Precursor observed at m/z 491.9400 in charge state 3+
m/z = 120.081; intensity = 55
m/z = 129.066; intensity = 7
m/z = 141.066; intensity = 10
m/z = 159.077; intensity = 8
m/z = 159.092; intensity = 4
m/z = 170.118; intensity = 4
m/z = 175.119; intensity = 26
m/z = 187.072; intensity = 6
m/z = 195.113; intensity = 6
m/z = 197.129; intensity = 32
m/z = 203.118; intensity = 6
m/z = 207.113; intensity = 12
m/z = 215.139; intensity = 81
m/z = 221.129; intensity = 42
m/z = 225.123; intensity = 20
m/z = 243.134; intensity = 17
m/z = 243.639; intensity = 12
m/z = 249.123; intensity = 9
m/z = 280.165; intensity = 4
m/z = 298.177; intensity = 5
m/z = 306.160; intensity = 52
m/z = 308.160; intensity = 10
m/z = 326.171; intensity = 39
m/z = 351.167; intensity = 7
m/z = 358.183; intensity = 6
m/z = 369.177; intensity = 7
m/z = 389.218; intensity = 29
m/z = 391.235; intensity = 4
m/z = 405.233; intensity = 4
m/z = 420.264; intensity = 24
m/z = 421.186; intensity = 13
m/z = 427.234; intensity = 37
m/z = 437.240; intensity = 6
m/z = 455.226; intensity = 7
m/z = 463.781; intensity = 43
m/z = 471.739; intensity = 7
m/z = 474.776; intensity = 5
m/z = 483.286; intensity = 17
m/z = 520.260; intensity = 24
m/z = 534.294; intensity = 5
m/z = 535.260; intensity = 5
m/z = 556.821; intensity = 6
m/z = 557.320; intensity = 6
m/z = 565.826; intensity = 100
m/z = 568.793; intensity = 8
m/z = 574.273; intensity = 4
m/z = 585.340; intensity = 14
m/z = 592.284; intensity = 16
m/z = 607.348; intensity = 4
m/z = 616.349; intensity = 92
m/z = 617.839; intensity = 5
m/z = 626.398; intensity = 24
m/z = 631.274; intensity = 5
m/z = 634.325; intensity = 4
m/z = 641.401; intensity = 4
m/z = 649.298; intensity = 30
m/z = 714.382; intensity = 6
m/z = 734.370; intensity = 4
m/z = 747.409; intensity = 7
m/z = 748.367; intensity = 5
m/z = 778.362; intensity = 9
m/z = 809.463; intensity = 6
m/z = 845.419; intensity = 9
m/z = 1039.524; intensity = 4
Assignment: ELTFGSGRPQLLR 0.90
Modified residues: none
Chemical formula: C65H108N20O19
Theoretical neutral mass: 1472.8100 Da
Intensity explained: 56%
Order not fixed by the main ion series: E1-L2, F4-G5, G7-R8, P9-L12
Peaks accounted for:
- 120.081: immonium F
- 175.119: y(1)
- 215.139: a(2)
- 221.129: int(TF-28)
- 225.123: b(2)-18
- 243.134: b(2)
- 249.123: int(TF)
- 326.171: b(3)-18
- 358.183: int(GSGR)
- 420.264: y(7)^2+
- 463.781: y(8)^2+
- 483.286: y(9)-18^2+
- 556.821: y(10)-18^2+
- 557.320: y(10)-18^2+ 13C
- 565.826: y(10)^2+
- 607.348: y(11)-18^2+
- 616.349: y(11)^2+
- 626.398: y(5)

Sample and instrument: The analysed material came from Homo sapiens. How were the ions fragmented? By HCD.